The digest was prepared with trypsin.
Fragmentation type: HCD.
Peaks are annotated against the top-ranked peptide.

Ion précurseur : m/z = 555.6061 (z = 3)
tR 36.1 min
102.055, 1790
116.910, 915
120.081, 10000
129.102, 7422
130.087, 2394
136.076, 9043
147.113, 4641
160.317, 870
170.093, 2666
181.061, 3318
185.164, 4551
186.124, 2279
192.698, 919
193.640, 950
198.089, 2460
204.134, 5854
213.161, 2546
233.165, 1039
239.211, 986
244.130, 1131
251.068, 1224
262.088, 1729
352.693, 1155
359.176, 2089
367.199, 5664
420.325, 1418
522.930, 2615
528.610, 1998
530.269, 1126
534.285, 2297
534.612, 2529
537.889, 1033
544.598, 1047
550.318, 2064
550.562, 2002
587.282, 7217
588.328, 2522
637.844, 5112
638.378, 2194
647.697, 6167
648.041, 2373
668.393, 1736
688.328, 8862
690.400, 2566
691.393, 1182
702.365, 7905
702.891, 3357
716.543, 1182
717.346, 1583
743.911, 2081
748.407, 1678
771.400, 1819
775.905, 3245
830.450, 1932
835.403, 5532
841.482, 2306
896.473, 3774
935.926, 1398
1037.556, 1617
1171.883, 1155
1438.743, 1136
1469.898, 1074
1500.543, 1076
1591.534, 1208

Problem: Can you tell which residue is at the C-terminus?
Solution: Lysine, i.e. K.

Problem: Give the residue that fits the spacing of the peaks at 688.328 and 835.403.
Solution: A residue mass of 147.068, that of phenylalanine (F), matches the observed gap of 147.075.

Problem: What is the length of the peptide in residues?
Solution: A total of 14 residues.

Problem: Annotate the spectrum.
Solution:
- y1, 147.113
- y2, 204.134
- y3, 367.199
- y4, 530.269
- y5, 587.282
- y6, 688.328
- y7, 835.403
- y11++, 637.844
- y12++, 702.365
- b2, 262.088
- b6, 717.346
- b6++, 359.176
- y1-H2O, 129.102
- y1-NH3, 130.087
- y2-H2O, 186.124
- b2-CH4SO, 198.089
- immonium E, 102.055
- immonium F, 120.081
- immonium Y, 136.076

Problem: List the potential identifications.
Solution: NM[+15.9949]EVRAIFTGYYGK (99%)